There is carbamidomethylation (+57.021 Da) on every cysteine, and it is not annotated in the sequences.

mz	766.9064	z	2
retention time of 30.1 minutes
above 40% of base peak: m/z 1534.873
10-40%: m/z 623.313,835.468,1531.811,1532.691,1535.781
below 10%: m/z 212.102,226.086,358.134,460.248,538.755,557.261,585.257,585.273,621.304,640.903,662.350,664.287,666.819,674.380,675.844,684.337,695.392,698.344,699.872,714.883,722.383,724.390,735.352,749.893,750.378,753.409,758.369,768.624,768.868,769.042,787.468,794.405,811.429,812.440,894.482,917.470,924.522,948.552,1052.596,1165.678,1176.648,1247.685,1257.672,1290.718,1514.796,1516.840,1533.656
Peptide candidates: {"NQNDLLLVYGQQK": "99%"}
Chemical formula: C67H109N19O22; Mass error: -0.8 ppm; Share of listed intensity explained: 18%; Bonds covered: 7 of 12
What each peak is:
* 226.086 = b2-NH3
* 460.248 = y4
* 585.257 = b5
* 623.313 = y5
* 698.344 = b6
* 722.383 = y6
* 794.405 = b7-NH3
* 811.429 = b7
* 835.468 = y7
* 948.552 = y8
* 1176.648 = y10
* 1290.718 = y11

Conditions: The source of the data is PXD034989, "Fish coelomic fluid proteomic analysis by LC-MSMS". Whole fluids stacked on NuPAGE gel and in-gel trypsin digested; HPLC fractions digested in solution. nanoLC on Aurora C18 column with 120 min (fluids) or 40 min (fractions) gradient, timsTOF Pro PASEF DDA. Recorded for this sample: organism: Oncorhynchus mykiss. Cleaved with trypsin. The spectra were recorded on timsTOF Pro.